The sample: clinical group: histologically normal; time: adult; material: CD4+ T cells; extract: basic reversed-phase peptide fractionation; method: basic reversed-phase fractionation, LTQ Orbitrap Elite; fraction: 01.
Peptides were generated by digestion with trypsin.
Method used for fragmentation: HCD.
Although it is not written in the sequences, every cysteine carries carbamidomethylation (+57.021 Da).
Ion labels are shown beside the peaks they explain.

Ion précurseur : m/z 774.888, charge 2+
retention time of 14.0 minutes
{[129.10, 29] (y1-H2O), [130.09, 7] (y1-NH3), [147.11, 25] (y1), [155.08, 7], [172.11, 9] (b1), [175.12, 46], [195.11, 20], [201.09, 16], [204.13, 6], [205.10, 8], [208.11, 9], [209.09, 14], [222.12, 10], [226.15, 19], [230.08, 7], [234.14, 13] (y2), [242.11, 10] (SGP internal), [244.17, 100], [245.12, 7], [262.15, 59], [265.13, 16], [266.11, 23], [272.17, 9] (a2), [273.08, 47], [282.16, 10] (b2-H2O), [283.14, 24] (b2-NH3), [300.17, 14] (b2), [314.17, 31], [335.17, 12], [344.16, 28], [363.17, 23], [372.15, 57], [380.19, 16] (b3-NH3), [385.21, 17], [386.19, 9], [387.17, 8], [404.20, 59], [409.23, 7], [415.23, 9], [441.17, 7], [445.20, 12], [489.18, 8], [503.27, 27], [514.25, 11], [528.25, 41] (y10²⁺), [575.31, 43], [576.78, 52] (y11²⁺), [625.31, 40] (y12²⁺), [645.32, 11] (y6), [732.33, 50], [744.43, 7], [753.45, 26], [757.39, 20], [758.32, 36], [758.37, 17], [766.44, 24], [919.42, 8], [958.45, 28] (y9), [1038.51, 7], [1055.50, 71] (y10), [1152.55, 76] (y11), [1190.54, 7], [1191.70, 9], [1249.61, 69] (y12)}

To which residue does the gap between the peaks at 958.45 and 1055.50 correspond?
It works out to 97.05, which fits proline (P) (residue mass 97.05).

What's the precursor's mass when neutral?
Take the m/z, subtract 1.00728, multiply what remains by 2, and you get 1547.761 Da.

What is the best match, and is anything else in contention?
(+43.01)-KQPPPPESGPEQSK - 99%

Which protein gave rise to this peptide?
Histone-lysine N-methyltransferase 2A (KMT2A, Q03164), residues 1330 to 1343.

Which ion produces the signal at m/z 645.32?
What appears at m/z 645.32 is y6, namely the last 6 residues (GPEQSK), charge 1+.

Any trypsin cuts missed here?
Missed sites: 1, after K1.

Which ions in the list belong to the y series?
y1, y2, y6, y9, y10, y11 and y12.